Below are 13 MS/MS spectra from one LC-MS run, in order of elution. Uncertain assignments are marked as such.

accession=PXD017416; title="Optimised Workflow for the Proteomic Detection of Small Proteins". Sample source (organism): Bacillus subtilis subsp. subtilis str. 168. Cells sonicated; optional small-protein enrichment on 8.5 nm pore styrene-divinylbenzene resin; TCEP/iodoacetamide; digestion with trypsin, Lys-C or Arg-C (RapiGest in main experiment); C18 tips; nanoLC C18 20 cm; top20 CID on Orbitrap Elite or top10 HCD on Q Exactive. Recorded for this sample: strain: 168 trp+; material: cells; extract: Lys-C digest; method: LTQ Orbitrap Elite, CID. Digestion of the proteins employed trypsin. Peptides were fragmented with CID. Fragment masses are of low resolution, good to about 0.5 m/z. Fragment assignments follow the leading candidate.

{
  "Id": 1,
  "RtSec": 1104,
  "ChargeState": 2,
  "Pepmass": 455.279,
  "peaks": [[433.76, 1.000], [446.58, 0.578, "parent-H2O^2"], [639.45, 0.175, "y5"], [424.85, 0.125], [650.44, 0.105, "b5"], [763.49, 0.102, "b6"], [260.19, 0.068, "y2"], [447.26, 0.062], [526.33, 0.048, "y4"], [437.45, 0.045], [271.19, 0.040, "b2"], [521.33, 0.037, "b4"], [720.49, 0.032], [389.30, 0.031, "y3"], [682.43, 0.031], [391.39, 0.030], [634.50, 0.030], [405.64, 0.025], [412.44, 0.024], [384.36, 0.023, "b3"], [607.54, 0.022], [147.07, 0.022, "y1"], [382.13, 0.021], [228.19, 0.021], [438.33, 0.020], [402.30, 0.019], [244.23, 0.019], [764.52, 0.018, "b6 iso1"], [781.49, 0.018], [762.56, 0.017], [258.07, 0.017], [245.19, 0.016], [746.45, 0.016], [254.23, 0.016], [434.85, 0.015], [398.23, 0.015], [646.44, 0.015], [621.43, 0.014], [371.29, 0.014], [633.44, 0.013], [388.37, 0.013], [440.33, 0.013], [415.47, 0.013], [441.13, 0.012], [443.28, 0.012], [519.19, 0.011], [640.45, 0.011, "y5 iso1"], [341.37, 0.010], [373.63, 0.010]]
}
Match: VK[Carbamyl]IHEIK
Reliability: 50%
Lower-ranked matches: [Carbamyl]-VKIHEIK (40%)
These differ only in where the modification sits.
Species: Bacillus subtilis

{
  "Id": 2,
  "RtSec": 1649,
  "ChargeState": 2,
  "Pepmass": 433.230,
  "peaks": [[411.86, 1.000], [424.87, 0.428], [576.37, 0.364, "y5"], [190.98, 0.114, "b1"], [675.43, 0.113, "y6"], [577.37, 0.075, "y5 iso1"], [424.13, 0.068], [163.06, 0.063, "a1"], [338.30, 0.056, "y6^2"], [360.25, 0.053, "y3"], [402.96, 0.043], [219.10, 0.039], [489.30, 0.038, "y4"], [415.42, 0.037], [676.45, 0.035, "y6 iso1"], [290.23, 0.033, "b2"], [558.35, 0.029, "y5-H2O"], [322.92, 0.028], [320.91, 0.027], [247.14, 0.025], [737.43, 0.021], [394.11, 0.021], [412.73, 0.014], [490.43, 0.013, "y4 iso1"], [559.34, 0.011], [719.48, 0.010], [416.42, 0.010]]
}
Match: [Carbamyl]-FVSERGK
Reliability: 85%
Lower-ranked matches: n/a
Molecular formula: C37H60N12O12
Matched intensity: 36%
Cleavages seen: 4 of 6
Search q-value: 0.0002
Species: Bacillus subtilis

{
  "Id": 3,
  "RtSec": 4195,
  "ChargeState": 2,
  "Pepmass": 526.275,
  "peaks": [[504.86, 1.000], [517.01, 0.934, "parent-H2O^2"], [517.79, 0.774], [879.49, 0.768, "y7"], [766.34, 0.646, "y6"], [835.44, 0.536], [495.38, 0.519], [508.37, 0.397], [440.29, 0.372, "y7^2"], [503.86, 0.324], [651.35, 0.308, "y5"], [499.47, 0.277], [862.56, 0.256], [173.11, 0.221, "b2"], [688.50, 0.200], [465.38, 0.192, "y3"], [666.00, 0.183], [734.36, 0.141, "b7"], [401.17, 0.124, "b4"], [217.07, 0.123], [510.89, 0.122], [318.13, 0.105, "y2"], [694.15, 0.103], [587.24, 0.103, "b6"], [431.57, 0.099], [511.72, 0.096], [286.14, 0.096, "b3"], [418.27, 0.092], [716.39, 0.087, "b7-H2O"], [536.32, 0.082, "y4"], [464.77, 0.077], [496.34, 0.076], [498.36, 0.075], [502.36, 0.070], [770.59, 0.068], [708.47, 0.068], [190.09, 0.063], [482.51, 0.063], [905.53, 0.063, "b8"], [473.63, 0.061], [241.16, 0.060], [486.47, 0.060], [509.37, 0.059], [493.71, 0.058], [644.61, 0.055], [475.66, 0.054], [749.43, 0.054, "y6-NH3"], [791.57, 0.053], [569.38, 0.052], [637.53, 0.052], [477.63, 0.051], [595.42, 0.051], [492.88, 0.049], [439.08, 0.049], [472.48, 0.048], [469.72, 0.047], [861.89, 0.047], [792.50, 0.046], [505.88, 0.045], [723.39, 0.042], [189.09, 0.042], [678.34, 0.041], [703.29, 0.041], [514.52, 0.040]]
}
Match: TALDDAFK[Carbamyl]K
Reliability: 80%
Lower-ranked matches: TALDDAFKK[Carbamyl] (10%)
These differ only in where the modification sits.
Species: Bacillus subtilis

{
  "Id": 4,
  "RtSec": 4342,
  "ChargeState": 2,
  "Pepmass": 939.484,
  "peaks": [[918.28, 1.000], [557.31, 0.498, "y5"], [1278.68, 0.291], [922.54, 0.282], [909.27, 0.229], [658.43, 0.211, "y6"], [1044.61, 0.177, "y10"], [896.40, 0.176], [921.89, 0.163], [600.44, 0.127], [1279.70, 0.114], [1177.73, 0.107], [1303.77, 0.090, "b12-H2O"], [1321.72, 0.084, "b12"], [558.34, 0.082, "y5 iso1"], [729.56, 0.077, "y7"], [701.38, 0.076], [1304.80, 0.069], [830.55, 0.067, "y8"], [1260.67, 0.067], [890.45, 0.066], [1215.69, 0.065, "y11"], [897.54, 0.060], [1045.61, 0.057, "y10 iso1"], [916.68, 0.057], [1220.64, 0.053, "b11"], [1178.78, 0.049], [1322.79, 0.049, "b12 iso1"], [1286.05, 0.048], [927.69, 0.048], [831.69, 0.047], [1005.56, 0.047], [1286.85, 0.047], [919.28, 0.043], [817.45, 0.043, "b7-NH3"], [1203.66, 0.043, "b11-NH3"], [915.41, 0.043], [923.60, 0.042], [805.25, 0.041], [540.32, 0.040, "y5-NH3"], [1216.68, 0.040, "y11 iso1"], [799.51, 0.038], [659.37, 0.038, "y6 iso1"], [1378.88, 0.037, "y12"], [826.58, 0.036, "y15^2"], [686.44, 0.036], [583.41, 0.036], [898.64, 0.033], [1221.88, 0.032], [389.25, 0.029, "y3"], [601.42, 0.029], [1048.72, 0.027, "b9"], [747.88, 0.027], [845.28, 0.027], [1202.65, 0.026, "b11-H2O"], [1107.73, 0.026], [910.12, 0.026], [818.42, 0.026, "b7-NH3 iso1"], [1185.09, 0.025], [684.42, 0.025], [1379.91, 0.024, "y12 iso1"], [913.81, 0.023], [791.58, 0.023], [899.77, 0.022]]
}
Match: LLDGTYK[Carbamyl]VDTATPANQK
Reliability: 90%
Lower-ranked matches: n/a
Molecular formula: C81H132N22O29
Matched intensity: 34%
Cleavages seen: 9 of 16
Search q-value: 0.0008
Species: Bacillus subtilis

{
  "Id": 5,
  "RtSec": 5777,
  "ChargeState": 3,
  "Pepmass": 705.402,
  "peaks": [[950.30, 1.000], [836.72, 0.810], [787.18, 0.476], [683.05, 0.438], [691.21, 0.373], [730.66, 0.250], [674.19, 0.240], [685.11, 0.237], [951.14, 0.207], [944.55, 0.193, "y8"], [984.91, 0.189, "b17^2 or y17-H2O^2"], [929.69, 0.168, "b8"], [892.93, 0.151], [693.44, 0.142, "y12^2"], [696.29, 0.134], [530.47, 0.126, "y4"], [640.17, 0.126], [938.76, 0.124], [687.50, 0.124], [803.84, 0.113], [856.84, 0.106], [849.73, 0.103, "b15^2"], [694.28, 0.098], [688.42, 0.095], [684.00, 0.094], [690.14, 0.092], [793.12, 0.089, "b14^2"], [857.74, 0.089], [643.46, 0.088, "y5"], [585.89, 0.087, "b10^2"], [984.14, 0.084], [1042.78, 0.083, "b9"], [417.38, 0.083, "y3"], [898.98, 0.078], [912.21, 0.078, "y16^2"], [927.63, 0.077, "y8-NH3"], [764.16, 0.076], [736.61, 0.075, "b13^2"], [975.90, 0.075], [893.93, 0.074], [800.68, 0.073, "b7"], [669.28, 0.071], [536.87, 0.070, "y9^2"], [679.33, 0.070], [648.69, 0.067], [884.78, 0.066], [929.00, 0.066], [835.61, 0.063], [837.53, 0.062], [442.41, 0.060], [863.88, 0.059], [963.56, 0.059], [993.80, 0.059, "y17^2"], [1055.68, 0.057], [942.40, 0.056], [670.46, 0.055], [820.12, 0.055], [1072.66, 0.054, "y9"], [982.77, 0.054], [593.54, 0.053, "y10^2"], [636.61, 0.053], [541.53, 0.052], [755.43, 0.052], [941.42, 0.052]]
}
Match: KYPLLNAEIQGDELIVK[Carbamyl]K
Reliability: 85%
Lower-ranked matches: n/a
Molecular formula: C96H160N24O29
Matched intensity: 22%
Cleavages seen: 10 of 17
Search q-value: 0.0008
Species: Bacillus subtilis

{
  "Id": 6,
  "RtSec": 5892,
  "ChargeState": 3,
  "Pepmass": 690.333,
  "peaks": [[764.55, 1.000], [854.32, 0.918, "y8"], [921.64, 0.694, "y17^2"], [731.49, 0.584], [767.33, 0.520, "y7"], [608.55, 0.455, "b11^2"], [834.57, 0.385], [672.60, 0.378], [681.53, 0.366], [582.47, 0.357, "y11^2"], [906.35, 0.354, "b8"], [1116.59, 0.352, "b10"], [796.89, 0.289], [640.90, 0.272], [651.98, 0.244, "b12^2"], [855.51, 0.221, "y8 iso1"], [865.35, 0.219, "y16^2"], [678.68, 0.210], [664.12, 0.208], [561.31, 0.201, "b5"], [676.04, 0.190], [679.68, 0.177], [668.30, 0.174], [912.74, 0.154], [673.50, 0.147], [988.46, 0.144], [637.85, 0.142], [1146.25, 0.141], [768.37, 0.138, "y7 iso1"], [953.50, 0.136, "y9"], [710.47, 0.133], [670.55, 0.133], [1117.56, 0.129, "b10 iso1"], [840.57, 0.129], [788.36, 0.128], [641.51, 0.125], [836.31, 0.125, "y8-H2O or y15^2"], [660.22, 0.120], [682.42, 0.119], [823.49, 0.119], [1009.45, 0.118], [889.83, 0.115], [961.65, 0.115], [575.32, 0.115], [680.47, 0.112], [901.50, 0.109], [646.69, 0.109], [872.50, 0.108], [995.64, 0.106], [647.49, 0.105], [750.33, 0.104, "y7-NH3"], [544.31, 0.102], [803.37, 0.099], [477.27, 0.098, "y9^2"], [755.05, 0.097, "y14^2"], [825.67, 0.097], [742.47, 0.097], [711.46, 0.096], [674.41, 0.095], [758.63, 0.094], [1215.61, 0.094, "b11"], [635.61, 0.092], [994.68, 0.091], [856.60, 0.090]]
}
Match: [Carbamidomethyl]-GILGYSEEPLVSGDYNGNK
Reliability: 70%
Lower-ranked matches: n/a

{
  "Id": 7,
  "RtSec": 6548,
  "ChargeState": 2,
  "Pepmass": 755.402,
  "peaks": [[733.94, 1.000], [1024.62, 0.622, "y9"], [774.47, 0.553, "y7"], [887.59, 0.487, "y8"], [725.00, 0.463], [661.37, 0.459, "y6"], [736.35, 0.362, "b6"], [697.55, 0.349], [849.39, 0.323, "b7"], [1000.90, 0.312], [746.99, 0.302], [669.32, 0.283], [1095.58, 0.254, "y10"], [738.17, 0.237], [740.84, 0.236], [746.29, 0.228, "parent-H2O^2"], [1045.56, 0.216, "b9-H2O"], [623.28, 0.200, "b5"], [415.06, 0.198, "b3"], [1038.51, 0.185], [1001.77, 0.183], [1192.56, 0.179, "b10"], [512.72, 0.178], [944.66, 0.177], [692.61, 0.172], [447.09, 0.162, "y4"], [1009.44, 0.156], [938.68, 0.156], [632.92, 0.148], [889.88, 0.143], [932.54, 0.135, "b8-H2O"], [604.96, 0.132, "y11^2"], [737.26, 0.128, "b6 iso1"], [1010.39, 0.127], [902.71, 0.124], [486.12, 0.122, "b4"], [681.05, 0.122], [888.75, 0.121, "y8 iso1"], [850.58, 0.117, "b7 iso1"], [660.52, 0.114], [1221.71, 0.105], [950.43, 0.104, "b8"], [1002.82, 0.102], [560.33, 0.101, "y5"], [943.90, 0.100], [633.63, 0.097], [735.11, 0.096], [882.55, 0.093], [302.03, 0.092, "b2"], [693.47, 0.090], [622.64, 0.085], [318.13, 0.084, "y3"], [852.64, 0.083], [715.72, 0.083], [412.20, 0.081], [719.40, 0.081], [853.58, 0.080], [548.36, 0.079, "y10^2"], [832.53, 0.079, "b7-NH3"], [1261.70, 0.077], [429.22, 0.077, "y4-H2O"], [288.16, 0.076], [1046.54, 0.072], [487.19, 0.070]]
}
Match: [Carbamyl]-EELAHLITIENGK
Reliability: 85%
Lower-ranked matches: n/a
Molecular formula: C65H108N18O23
Matched intensity: 46%
Cleavages seen: 9 of 12
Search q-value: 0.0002
Species: Bacillus subtilis

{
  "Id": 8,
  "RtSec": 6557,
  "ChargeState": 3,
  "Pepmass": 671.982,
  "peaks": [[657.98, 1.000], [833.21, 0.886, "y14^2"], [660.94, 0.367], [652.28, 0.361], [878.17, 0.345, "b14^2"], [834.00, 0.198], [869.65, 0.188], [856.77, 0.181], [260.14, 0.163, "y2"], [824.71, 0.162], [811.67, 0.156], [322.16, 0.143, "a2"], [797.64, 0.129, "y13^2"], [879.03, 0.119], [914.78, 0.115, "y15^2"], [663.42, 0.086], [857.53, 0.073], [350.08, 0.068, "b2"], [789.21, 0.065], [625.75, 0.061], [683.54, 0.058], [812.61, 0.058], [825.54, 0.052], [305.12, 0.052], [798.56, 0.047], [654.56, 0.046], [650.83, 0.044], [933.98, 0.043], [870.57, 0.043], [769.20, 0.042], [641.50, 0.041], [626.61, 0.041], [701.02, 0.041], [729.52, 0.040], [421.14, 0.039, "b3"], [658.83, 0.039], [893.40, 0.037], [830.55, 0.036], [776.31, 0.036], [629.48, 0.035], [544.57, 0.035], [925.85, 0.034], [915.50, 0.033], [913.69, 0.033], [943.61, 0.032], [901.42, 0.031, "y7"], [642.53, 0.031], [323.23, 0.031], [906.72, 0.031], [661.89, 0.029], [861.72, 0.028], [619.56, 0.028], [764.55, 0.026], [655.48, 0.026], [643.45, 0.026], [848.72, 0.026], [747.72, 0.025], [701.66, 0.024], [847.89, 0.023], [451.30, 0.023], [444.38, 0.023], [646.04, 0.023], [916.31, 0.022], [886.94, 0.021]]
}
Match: WYAGK[Carbamyl]DYADFLHEDLK
Reliability: 85%
Lower-ranked matches: n/a
Molecular formula: C94H128N22O28
Matched intensity: 30%
Cleavages seen: 5 of 15
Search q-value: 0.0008
Species: Bacillus subtilis

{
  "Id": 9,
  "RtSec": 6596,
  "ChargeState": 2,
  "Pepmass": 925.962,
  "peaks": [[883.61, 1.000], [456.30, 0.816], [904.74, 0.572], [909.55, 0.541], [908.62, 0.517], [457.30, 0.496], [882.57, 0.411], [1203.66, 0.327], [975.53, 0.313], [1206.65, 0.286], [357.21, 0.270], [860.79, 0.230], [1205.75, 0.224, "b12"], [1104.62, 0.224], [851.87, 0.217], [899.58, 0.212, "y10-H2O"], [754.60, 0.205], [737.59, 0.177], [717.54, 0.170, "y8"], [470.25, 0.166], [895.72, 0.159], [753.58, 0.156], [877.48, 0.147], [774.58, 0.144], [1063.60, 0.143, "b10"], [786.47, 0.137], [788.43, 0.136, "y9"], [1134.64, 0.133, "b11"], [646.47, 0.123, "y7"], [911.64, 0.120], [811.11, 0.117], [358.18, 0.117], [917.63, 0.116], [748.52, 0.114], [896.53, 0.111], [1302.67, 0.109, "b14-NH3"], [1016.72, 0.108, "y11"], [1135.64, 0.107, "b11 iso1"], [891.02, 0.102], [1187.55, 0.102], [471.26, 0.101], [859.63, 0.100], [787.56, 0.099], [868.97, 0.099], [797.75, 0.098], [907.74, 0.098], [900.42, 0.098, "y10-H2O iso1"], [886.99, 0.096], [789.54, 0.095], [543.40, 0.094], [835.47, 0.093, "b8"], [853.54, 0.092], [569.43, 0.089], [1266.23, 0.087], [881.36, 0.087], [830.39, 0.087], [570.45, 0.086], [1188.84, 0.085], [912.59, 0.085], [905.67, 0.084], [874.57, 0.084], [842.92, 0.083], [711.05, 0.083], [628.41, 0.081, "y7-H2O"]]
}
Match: [Carbamyl]-FSASAKEAVEAAGGTAEVI
Reliability: 85%
Lower-ranked matches: n/a
Molecular formula: C79H127N21O30
Matched intensity: 14%
Cleavages seen: 4 of 18
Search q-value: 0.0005
Species: Bacillus subtilis

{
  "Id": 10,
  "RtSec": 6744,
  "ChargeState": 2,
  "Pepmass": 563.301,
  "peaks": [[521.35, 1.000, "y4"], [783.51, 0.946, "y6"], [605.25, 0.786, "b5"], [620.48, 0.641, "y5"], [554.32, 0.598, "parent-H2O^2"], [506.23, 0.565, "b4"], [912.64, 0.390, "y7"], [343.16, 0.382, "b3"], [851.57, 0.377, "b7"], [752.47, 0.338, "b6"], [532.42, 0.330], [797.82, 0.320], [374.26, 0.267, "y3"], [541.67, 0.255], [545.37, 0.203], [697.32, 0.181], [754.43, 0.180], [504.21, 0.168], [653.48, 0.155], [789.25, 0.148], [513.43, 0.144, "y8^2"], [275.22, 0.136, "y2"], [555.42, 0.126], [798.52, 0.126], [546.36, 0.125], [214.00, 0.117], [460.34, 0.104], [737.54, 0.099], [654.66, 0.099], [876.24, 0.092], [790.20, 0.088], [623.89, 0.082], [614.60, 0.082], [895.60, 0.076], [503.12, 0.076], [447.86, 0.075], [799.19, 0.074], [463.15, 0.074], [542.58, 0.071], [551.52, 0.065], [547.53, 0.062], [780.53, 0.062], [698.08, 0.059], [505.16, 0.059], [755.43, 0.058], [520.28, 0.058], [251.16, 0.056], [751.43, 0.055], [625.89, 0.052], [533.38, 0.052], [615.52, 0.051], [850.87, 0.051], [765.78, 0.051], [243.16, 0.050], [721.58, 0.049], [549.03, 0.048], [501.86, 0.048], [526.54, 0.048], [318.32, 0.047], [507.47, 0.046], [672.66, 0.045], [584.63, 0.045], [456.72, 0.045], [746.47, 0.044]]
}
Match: [Carbamyl]-GIEYVFVQK
Reliability: 90%
Lower-ranked matches: n/a
Molecular formula: C53H80N12O15
Matched intensity: 58%
Cleavages seen: 7 of 8
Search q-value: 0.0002
Species: Bacillus subtilis

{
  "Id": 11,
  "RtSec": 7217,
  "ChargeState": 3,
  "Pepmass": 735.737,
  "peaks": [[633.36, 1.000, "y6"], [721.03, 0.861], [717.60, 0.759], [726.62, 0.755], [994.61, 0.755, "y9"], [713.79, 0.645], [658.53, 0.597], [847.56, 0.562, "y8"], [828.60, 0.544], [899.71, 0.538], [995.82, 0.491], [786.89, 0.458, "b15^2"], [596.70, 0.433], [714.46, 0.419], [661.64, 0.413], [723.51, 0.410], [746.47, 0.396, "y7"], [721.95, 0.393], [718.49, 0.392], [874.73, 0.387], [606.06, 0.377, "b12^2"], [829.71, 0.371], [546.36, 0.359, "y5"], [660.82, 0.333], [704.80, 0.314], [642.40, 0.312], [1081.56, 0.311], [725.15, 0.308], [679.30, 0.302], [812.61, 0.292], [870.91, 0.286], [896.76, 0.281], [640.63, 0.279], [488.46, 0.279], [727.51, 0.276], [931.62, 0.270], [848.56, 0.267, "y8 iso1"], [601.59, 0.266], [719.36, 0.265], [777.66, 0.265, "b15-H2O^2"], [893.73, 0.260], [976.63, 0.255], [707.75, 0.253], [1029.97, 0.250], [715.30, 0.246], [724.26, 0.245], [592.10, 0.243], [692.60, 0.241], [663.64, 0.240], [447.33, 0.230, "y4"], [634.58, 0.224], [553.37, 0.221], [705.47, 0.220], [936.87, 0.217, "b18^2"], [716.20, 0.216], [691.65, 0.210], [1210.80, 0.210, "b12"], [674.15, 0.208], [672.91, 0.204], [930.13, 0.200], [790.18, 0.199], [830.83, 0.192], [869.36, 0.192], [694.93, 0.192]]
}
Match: GLVERIGIADSVFTISVNGEK selected as M+1
Reliability: 90%
Lower-ranked matches: n/a
Molecular formula: C97H162N26O32
Matched intensity: 23%
Cleavages seen: 7 of 20
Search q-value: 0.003
Species: Bacillus subtilis

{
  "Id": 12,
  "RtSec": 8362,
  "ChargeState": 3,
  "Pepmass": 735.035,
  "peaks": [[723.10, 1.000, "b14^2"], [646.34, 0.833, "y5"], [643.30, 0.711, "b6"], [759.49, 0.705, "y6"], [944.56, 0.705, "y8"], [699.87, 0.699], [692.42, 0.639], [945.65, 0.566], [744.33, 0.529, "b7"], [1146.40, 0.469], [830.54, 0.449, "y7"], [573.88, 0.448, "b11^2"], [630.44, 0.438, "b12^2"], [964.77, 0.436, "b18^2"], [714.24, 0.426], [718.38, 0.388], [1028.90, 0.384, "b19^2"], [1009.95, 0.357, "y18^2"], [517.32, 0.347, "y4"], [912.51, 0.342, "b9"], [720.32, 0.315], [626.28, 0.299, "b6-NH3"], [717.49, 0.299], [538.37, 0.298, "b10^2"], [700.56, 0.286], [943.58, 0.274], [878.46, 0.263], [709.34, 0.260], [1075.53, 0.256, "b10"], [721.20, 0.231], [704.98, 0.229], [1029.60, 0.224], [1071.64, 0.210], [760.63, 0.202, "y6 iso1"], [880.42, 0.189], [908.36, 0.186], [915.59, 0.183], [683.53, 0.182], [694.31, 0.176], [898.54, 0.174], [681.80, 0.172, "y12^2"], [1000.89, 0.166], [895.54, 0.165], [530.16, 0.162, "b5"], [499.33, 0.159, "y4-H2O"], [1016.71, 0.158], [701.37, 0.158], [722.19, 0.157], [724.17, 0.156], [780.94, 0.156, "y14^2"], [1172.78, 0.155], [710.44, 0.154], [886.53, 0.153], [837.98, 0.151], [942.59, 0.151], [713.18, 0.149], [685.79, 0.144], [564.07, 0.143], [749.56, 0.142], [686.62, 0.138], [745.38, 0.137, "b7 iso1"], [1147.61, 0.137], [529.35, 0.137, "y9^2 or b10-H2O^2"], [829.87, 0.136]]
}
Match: [Carbamidomethyl]-GANDDITPAYALNALEQIEK
Reliability: 65%
Lower-ranked matches: n/a

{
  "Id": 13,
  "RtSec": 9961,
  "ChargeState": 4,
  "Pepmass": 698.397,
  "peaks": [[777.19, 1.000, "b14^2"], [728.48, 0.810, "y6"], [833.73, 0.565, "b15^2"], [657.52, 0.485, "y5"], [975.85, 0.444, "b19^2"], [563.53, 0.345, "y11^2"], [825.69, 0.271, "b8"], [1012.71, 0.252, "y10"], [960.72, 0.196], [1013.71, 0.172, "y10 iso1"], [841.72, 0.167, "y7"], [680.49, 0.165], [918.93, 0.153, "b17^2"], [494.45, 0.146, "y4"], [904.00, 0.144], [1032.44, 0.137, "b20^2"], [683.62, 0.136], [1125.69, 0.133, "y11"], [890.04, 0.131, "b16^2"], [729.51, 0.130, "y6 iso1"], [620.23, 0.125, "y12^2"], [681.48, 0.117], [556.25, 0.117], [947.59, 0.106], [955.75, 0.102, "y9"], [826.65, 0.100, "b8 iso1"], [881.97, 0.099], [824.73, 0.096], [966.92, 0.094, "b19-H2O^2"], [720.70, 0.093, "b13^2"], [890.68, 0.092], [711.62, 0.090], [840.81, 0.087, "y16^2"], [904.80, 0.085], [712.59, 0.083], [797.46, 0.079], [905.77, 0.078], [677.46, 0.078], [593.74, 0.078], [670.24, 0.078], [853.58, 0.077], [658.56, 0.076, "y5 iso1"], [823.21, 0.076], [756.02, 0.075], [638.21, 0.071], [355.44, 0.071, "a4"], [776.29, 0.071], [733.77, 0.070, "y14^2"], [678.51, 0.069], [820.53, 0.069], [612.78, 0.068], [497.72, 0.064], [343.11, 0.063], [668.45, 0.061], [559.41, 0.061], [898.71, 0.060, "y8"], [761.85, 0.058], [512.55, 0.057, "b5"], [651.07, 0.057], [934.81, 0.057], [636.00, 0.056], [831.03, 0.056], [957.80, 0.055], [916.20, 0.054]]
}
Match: IGVIESLLDK[Carbamyl]VDNLIIGGGLAYTFVK
Reliability: 85%
Lower-ranked matches: n/a
Molecular formula: C129H212N30O38
Matched intensity: 67%
Cleavages seen: 14 of 25
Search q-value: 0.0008
Species: Bacillus subtilis